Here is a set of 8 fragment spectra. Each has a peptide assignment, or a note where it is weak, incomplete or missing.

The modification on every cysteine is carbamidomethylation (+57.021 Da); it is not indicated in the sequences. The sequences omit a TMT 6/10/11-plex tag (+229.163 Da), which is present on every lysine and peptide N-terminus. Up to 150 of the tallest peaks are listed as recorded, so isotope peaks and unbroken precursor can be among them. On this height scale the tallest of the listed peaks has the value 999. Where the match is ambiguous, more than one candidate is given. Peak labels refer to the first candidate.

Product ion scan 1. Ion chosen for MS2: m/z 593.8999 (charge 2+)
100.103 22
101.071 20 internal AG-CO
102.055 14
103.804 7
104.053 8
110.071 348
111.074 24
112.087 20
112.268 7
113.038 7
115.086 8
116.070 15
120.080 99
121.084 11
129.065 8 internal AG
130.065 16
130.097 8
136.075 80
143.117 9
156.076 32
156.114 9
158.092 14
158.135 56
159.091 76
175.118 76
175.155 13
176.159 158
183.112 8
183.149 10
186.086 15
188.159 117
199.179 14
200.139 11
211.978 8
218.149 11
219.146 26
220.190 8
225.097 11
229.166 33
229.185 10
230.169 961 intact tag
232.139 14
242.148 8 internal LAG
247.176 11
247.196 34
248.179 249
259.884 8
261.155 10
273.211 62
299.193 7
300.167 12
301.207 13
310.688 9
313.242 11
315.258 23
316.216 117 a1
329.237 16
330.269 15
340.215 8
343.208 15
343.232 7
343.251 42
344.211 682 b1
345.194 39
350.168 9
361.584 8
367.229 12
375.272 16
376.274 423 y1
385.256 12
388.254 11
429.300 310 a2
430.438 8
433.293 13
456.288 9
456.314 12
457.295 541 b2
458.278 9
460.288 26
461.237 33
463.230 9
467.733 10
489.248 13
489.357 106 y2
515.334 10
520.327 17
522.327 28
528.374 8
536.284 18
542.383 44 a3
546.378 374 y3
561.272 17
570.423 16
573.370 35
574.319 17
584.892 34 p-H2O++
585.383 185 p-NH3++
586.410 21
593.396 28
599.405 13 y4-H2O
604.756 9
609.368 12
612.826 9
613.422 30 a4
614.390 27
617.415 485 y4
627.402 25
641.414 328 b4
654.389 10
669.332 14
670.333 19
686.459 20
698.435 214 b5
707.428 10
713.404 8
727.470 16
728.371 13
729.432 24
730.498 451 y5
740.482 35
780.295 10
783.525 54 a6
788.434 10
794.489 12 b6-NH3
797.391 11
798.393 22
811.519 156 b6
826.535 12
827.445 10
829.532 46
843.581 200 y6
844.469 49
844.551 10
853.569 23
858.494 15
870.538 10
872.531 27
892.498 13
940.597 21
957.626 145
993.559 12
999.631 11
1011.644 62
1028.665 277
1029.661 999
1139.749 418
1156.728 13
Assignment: NILAGLK (high, 95%)
PTMs: only the fixed ones | Chemical formula: C49[13C]8H101N11[15N]2O13 | Monoisotopic mass: 1185.7851 Da | Matched intensity: 54% | Backbone bonds with an ion: 6 of 6 | Protein's organism: Nematostella vectensis

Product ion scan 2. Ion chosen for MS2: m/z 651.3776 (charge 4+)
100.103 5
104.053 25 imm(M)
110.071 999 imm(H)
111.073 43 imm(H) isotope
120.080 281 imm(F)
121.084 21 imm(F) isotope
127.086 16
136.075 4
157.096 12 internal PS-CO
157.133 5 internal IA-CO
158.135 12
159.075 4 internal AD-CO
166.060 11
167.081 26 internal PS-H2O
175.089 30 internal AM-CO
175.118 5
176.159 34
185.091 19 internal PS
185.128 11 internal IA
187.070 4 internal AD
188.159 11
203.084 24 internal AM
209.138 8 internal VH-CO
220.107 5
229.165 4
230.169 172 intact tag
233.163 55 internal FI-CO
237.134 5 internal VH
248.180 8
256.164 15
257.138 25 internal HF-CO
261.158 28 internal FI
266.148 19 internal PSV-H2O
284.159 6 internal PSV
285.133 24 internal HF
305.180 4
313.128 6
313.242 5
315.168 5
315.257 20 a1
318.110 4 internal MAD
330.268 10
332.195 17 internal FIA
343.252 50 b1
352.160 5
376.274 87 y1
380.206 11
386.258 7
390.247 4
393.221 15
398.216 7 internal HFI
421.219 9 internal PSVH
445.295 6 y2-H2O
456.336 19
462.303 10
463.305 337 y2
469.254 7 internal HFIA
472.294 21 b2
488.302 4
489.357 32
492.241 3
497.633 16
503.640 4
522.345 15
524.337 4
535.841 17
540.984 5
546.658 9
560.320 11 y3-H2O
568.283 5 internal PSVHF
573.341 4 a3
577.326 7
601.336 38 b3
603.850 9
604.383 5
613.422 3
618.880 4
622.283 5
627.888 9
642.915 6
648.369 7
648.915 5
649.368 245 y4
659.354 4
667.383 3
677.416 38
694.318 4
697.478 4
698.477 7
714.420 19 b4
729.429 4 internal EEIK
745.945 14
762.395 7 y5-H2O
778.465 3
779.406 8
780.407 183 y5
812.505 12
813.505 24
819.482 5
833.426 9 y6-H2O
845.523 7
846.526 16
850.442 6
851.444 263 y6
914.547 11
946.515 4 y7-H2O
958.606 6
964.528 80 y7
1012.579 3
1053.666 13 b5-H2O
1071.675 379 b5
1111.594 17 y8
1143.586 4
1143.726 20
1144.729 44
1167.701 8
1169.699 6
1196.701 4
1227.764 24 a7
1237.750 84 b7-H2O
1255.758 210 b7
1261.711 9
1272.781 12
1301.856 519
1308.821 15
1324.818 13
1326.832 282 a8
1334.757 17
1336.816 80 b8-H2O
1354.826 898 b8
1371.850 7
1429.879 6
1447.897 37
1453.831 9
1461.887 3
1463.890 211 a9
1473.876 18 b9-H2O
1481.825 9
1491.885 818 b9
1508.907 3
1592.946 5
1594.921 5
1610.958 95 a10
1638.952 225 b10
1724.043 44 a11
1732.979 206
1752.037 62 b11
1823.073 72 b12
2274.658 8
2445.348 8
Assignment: IEEIKPSVHFIAMADSK (very high, 99%)
PTMs: only the fixed ones | Chemical formula: C110[13C]12H199N24[15N]3O32S | Monoisotopic mass: 2601.4809 Da | Matched intensity: 81% | Backbone bonds with an ion: 14 of 16 | Protein's organism: Nematostella vectensis

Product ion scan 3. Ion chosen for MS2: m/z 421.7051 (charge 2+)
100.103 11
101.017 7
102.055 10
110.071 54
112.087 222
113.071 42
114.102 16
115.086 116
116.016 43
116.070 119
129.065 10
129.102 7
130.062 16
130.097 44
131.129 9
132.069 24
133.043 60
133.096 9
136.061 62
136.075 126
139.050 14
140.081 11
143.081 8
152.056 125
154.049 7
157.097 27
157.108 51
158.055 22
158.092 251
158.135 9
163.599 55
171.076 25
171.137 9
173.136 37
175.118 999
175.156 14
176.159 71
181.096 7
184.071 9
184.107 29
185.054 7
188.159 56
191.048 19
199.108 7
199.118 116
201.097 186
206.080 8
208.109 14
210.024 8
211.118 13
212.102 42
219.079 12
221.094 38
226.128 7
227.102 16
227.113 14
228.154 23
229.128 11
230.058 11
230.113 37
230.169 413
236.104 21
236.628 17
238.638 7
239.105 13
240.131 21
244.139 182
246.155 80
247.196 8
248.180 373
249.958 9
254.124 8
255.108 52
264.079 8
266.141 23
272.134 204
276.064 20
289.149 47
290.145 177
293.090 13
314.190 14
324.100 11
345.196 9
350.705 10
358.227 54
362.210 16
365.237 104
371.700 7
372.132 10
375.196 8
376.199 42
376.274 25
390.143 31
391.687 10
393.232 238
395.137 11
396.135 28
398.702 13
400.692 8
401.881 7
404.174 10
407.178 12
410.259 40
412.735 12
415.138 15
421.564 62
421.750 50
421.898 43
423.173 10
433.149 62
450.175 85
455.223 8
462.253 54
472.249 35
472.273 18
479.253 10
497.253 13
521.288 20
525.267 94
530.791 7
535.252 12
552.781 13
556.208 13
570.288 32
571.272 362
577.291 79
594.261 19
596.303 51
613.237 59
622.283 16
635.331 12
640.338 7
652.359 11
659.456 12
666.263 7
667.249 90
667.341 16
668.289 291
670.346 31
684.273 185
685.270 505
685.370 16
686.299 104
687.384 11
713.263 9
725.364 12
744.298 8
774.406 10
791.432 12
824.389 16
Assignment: no reliable match

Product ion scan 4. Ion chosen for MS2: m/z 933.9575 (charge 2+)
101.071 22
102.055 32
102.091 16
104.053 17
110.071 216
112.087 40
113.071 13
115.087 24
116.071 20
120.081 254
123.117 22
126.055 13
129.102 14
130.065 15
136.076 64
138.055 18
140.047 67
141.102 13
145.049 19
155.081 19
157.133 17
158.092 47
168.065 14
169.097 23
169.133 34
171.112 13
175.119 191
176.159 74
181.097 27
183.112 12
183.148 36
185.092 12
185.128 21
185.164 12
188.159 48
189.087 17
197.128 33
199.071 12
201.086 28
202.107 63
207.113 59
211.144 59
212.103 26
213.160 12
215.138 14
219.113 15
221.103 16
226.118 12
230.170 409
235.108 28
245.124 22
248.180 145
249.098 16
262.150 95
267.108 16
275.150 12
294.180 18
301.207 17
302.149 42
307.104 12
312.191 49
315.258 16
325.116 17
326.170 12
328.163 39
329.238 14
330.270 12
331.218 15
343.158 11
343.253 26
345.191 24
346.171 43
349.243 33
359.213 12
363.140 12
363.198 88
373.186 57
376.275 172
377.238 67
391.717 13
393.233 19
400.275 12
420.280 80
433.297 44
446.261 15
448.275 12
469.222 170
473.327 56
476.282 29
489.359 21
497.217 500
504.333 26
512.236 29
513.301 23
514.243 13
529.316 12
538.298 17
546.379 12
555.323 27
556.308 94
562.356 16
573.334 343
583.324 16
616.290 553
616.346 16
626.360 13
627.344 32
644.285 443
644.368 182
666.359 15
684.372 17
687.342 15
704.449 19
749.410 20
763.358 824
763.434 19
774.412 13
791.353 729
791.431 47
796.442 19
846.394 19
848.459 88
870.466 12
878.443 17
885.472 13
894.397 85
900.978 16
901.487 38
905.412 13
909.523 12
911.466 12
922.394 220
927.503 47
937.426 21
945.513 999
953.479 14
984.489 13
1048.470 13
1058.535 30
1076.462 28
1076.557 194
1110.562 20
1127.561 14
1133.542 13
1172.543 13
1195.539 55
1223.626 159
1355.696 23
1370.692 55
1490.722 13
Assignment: no reliable match

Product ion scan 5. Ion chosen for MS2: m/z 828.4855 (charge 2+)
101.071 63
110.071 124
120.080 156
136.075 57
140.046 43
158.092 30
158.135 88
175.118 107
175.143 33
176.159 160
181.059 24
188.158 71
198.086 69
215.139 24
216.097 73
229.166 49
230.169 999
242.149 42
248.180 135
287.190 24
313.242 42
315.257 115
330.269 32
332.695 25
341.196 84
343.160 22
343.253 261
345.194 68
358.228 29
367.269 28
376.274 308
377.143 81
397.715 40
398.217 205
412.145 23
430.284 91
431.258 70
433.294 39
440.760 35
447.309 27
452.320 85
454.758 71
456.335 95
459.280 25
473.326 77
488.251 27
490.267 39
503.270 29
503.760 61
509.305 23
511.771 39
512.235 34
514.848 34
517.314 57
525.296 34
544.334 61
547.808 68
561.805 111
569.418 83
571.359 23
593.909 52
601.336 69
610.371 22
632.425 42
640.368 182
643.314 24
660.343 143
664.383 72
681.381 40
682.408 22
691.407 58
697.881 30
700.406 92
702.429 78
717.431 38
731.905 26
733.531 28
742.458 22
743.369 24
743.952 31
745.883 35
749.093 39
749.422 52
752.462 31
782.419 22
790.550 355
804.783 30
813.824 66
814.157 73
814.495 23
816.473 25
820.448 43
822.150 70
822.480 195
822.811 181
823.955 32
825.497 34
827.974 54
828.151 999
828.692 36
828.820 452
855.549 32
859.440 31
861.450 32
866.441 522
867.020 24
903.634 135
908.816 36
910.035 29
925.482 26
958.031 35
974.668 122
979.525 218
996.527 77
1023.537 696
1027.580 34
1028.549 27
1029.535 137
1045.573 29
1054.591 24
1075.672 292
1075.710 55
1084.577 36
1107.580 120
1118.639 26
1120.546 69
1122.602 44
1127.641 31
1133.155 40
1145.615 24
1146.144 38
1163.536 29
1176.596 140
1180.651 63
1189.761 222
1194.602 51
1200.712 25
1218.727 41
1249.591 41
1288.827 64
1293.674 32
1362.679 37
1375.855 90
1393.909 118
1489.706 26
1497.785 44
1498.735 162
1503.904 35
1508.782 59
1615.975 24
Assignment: no confident match

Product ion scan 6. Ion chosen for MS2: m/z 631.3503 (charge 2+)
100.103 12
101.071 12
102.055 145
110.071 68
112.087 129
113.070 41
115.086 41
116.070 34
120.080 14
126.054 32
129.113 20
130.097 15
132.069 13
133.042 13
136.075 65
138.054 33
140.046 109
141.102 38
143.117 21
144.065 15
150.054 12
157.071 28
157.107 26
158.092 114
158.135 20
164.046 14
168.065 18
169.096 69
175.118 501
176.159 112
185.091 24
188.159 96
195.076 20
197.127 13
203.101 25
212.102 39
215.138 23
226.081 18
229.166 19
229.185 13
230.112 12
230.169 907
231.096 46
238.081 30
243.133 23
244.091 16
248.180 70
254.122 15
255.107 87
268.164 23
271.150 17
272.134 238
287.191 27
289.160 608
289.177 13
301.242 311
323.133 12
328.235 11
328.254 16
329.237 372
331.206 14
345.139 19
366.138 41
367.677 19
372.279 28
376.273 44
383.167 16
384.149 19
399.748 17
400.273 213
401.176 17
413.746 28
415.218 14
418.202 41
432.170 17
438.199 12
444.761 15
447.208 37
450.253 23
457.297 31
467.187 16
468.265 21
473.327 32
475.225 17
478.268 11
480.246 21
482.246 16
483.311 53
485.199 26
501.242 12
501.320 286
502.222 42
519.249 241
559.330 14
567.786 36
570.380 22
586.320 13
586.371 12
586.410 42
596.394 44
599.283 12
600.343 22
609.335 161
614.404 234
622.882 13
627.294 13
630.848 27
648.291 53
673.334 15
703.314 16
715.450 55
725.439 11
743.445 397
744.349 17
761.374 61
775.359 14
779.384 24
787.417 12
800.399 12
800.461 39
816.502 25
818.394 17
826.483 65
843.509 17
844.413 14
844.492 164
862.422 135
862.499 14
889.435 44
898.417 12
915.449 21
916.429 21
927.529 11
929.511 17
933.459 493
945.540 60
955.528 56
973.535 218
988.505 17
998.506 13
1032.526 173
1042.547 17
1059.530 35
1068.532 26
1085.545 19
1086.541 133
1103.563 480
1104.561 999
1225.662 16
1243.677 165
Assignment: none found

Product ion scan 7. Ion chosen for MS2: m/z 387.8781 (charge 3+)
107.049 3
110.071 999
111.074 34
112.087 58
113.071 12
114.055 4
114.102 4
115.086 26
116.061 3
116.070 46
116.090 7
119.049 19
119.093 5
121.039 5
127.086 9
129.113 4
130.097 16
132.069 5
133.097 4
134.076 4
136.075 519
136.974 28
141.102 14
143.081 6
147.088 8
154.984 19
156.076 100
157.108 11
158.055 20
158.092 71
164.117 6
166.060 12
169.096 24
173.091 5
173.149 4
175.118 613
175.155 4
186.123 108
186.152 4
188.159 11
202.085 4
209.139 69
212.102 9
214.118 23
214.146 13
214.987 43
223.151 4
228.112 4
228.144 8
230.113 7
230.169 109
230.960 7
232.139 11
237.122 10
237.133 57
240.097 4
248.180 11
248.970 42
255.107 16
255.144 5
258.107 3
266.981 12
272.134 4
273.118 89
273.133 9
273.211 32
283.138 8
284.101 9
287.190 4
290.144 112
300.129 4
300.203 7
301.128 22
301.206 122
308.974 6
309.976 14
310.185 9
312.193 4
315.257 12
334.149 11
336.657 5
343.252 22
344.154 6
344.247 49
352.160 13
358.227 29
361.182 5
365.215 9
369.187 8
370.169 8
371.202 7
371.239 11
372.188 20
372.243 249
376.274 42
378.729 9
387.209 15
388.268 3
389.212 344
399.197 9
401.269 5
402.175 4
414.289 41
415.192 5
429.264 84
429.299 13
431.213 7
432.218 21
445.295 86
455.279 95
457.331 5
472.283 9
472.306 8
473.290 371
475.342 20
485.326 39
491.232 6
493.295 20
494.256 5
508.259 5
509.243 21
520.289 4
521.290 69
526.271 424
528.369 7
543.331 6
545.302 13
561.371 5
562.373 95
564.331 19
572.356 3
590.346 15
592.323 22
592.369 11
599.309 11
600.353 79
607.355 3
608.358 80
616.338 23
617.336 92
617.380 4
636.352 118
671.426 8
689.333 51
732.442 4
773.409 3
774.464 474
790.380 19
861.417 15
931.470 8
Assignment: no reliable match

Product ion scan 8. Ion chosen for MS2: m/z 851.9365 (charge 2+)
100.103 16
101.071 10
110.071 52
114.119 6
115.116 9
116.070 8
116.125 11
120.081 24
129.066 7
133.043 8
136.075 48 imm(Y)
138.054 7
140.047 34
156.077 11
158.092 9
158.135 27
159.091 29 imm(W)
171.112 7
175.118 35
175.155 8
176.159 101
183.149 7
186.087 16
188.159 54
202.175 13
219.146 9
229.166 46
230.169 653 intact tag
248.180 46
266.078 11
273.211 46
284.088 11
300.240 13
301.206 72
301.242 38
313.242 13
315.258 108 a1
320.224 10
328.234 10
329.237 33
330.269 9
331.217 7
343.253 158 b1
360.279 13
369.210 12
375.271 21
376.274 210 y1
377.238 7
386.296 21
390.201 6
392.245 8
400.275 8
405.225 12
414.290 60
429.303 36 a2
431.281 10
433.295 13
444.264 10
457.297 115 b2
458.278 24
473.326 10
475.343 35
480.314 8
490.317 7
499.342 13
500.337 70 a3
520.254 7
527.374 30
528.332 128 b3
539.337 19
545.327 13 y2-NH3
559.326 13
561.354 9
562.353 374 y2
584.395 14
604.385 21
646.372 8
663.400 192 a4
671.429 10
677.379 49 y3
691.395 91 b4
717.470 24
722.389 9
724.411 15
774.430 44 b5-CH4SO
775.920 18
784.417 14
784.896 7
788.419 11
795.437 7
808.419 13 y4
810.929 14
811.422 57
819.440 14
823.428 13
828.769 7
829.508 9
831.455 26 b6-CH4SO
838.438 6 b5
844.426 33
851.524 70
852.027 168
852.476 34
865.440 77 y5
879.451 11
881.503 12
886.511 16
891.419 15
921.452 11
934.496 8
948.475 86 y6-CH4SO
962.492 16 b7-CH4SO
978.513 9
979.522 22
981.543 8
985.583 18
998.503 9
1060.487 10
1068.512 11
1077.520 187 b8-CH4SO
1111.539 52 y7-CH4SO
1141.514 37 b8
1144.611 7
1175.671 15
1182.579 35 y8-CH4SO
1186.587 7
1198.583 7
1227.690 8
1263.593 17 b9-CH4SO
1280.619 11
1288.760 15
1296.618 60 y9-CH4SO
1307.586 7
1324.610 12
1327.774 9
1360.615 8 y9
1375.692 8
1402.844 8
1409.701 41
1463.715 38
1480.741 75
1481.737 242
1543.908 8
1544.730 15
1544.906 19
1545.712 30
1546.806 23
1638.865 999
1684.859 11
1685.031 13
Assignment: LNAYM[Oxidation]GMDWK (very high, 99%)
PTMs: oxidation on M5 | Chemical formula: C71[13C]8H121N15[15N]2O20S2 | Monoisotopic mass: 1701.8624 Da | Matched intensity: 45% | Backbone bonds with an ion: 9 of 9 | Protein's organism: Nematostella vectensis

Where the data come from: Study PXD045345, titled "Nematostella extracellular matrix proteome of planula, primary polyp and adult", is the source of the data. The sample comes from Nematostella vectensis. Protein cleavage by trypsin. Instrument used: Q Exactive.